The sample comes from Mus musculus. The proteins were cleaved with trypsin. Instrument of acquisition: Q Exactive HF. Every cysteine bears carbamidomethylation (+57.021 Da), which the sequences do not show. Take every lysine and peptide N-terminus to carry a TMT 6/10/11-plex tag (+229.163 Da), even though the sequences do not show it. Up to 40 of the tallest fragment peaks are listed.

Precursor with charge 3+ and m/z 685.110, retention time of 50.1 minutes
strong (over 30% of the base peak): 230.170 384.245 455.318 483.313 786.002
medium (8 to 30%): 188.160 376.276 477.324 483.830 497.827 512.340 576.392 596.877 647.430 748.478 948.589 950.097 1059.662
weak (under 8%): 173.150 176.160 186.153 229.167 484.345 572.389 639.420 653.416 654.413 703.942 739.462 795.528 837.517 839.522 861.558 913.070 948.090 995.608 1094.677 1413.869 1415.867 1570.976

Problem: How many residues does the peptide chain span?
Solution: 14 amino acid residues.

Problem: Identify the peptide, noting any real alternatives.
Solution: PGVPGKPTITAVTK
Chance of being right: 0.99

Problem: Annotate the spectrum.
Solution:
| m/z | ion |
|---|---|
| 230.17 | tag ion |
| 376.28 | y1 |
| 384.25 | b2 |
| 455.32 | a3 |
| 477.32 | y2 |
| 483.31 | b3 |
| 497.83 | b6²⁺ |
| 512.34 | internal-PGK |
| 576.39 | y3 |
| 596.88 | b8²⁺ |
| 647.43 | y4 |
| 653.42 | b9²⁺ |
| 703.94 | b10²⁺ |
| 739.46 | b11²⁺ |
| 748.48 | y5 |
| 786.00 | y11²⁺ |
| 839.52 | b13²⁺ |
| 861.56 | y6 |
| 1059.66 | y8 |

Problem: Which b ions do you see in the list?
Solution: b2, b3, b6, b8, b9, b10, b11 and b13.